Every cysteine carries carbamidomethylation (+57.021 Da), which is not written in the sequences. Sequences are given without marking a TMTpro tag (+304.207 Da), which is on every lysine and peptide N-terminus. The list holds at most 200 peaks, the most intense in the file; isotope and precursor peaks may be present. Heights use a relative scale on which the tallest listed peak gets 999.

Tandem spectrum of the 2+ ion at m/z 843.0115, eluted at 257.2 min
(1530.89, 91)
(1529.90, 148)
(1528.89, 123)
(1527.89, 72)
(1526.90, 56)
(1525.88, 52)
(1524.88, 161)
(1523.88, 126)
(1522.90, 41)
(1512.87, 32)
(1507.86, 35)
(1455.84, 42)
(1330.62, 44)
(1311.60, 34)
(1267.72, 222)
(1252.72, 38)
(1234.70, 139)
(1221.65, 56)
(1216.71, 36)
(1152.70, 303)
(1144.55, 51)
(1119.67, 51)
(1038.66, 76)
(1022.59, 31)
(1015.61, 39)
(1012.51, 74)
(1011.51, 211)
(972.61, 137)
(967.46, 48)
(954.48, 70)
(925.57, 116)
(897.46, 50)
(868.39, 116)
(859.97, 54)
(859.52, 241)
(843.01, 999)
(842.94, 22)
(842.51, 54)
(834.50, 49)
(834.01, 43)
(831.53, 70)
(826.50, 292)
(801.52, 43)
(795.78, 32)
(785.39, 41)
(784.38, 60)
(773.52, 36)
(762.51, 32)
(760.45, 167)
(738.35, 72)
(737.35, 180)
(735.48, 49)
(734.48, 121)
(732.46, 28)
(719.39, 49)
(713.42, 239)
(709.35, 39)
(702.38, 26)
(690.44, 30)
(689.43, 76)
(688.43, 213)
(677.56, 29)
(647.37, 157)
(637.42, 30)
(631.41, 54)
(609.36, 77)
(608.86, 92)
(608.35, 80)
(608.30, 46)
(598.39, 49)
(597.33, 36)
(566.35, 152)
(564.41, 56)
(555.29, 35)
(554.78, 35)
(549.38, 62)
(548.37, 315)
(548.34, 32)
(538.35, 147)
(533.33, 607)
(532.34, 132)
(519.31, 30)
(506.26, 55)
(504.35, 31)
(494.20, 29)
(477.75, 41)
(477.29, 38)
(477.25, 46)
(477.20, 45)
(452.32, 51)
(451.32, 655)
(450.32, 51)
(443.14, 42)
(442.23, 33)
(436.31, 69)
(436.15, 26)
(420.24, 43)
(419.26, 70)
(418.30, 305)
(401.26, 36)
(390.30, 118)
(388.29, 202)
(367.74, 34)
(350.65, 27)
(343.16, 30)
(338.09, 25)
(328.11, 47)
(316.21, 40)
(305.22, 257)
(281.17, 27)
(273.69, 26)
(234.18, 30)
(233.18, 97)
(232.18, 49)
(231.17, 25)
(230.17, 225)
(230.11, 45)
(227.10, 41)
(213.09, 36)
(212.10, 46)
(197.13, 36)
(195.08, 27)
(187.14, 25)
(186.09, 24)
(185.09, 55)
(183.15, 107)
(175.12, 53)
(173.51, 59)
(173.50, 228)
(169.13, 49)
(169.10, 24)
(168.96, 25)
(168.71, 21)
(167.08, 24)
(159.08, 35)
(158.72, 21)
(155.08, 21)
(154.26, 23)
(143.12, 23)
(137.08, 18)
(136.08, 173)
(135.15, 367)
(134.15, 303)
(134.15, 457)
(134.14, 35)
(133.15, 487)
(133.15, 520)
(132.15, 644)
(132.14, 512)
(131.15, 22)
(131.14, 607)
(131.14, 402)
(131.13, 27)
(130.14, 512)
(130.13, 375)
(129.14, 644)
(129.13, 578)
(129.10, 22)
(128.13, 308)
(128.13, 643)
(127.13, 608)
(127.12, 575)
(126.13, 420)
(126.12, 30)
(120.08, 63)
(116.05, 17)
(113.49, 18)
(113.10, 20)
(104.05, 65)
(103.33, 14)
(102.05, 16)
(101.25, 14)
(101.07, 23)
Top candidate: LN[Deamidated]NLVLFDK
Confidence: 90%
Lower-ranked matches: LNN[Deamidated]LVLFDK, probability 5%
Localization is not certain.
Modifications: deamidation on N2 | Monoisotopic mass: 1684.0057 Da | Matched intensity: 67% | Cleavages seen: 8 of 8 | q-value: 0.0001 | Protein's organism: Mus musculus
Fragment annotation for the first candidate:
120.08  Imm-F
126.12  reporter
126.13  reporter
127.12  reporter
127.13  reporter
128.13  reporter
128.13  reporter
129.13  reporter
129.14  reporter
130.13  reporter
130.14  reporter
131.13  reporter
131.14  reporter
131.14  reporter
131.15  reporter
132.14  reporter
132.15  reporter
133.15  reporter
133.15  reporter
134.14  reporter
134.15  reporter
134.15  reporter
135.15  reporter
305.22  whole tag
343.16  internal-N[Deamidated]NL
390.30  a1+
418.30  b1+
442.23  internal-N[Deamidated]NLV
451.32  y1+
452.32  y1+ M+1
533.33  b2+
548.34  y2-H2O+
566.35  y2+
647.37  b3+
713.42  y3+
732.46  a4+
760.45  b4+
826.50  y4+
831.53  a5+
834.01  precursor-H2O++
834.50  precursor-NH3++
843.01  precursor++
859.52  b5+
925.57  y5+
972.61  b6+
1038.66  y6+
1119.67  b7+
1152.70  y7+
1234.70  b8+
1267.72  y8+

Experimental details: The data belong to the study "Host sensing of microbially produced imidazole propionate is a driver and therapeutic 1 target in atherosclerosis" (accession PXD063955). Sample from Mus musculus. Proteins were proteolysed with trypsin. The peptide ions were fragmented by HCD; the mass spectrometer was Orbitrap Fusion.